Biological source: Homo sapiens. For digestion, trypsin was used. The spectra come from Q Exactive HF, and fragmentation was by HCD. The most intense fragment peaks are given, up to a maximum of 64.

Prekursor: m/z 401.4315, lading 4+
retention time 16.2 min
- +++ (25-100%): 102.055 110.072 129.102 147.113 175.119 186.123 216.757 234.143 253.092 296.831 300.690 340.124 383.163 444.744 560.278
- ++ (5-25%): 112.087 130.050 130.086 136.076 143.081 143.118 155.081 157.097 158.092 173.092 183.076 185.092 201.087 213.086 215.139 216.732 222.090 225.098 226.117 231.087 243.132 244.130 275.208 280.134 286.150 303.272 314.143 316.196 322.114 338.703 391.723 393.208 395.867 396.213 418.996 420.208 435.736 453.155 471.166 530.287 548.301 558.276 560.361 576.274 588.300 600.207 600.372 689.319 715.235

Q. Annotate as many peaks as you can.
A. y1 +K (147.113), y2 +S (234.143), y4 +GE (420.208), y5 +K (548.301), y6^2+ +K (338.703), y7^2+ +D (396.213), y8^2+ +P (444.744), y8^3+ (296.831), b2 +DH (253.092), b3 +S (340.124), b4 +M (471.166), b5 +E (600.207), b6 +D (715.235), y1-18 (129.102), y1-17 (130.086), y3-18^2+ (173.092), y5-18 (530.287), y8-18^2+ (435.736), b3-18 (322.114), b4-18 (453.155), a2 (225.098), immonium E (102.055), immonium H (110.072)

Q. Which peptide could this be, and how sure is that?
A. DHSMEDPDKKGESK
Assignment confidence: secure

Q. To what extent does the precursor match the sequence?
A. Calculated m/z: 401.4321; error: -1.4 ppm.

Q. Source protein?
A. (E3-independent) E2 ubiquitin-conjugating enzyme (UBE2O, Q9C0C9), residues 409 to 422.

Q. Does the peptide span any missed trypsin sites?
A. 2 found, after K9 and K10.

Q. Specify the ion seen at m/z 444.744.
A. m/z 444.744 is identified as y8^2+, representing the last 8 residues (PDKKGESK), charge 2+.